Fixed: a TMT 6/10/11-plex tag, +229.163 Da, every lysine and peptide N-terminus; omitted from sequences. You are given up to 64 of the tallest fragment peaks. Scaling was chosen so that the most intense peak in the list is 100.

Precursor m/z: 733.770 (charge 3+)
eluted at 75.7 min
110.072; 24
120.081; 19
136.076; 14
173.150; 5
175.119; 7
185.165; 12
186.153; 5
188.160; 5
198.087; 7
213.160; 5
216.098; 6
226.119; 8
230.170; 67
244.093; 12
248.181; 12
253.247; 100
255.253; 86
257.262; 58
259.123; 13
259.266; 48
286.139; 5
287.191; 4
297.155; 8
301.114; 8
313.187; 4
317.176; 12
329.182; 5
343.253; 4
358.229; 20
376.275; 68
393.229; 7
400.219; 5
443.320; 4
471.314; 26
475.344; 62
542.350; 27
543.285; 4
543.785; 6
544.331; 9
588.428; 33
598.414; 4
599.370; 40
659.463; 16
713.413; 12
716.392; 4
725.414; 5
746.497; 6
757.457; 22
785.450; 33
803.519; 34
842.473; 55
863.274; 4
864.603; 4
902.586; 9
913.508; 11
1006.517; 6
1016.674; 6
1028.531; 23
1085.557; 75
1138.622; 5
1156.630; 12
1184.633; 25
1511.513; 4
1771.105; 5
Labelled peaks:
mz,ion
376.275,y_1
475.344,y_2
588.428,y_3
659.463,y_4
746.497,y_5
803.519,y_6
902.586,y_7
358.229,b_1
471.314,b_2
542.350,b_3
599.370,b_4
785.450,b_5
842.473,b_6
913.508,b_7
1028.531,b_8
1085.557,b_9
1184.633,b_10
443.320,a_2
757.457,a_5
1156.630,a_10
185.165,internal VI-CO
198.087,internal GSA-H2O
213.160,internal VI
216.098,internal GSA
244.093,internal GAD
301.114,internal GADG
329.182,internal GSAI
230.170,intact tag
Best candidate: QLAGWGADGVIVGSAIVK
Posterior probability: 0.99
Formula: C95[13C]8H169N23[15N]2O27
Share of listed intensity explained: 58%
Backbone bonds with an ion: 17 of 17
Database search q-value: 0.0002
Source protein: CTPxI, variant 2 (KIW84_031560, A0A9D4XRJ6)
Location: 267-284
Taxon: Pisum sativum

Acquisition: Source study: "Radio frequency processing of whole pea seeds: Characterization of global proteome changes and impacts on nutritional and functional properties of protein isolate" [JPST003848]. The sample under study is from Lathyrus oleraceus subsp. oleraceus. Proteolysis was carried out with trypsin. MS used: Q Exactive.